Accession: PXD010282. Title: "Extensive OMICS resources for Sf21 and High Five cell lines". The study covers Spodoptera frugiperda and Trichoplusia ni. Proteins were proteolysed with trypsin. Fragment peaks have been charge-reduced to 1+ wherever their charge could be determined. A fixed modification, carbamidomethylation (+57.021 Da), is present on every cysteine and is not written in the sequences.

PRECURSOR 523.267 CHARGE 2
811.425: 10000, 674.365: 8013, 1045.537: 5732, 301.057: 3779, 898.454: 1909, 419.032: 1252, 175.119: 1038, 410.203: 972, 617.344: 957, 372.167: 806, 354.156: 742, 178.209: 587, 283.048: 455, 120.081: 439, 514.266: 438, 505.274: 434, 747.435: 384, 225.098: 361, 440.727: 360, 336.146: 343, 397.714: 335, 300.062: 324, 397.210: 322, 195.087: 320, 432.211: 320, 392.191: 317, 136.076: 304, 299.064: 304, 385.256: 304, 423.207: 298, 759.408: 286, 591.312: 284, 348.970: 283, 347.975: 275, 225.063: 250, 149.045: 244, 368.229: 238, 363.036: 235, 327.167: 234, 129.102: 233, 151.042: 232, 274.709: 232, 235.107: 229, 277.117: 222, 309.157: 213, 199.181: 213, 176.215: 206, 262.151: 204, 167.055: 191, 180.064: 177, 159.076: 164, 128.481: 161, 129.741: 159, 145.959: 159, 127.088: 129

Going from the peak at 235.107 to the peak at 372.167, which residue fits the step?
Observed difference: 137.060. Matching residue: histidine (H). Residue mass: 137.059.

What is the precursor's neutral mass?
(m/z − 1.00728) × 2 = 1044.519 Da.

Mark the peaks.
{"175.119": "y(1) +R", "385.256": "y(3) +PL", "617.344": "y(5) +TM", "674.365": "y(6) +G", "811.425": "y(7) +H", "898.454": "y(8) +S", "235.107": "b(2) +FS", "372.167": "b(3) +H", "368.229": "y(3)-NH3", "397.210": "y(7)-H2O 2+", "440.727": "y(8)-H2O 2+", "354.156": "b(3)-H2O", "514.266": "precursor-H2O 2+", "159.076": "int. GT", "195.087": "int. HG", "225.098": "int. SH", "120.081": "immonium F"}

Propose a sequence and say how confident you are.
FSHGTMPLR - 99%

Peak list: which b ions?
b2 and b3.

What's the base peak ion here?
m/z 811.425 is due to y(7), that is, the last 7 residues (HGTMPLR), charge 1+.

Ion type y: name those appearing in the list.
y1, y3, y5, y6, y7 and y8.